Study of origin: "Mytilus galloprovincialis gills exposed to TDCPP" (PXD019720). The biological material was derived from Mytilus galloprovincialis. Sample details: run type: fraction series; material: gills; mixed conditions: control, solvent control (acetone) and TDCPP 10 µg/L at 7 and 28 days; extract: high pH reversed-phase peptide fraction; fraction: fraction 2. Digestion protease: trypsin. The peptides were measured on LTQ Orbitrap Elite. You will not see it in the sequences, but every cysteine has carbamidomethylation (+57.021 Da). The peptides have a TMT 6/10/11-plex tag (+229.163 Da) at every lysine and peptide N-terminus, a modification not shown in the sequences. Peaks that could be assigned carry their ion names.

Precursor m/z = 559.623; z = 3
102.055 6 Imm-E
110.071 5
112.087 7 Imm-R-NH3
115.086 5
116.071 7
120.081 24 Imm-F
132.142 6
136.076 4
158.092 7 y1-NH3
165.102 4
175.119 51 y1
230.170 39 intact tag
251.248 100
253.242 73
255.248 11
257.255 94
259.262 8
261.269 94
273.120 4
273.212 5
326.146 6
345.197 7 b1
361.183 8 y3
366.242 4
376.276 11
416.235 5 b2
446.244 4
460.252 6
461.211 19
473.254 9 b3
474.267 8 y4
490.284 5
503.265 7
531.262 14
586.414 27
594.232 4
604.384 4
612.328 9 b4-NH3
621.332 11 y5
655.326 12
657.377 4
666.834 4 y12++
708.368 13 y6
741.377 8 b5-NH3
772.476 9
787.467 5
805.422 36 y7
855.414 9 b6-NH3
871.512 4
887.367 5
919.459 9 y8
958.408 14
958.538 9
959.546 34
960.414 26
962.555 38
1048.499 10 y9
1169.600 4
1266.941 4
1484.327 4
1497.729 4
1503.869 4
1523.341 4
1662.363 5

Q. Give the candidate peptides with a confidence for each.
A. DAGRENPSFIGER, confident, 99%

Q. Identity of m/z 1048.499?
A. That's y9 at m/z 1048.499, in other words the last 9 residues (ENPSFIGER), charge 1+.

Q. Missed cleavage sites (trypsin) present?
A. 1 found, after R4.

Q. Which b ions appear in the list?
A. b1, b2 and b3.

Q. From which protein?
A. Transporter (MGAL_10B032290, A0A8B6HIQ2), residues 683 to 695.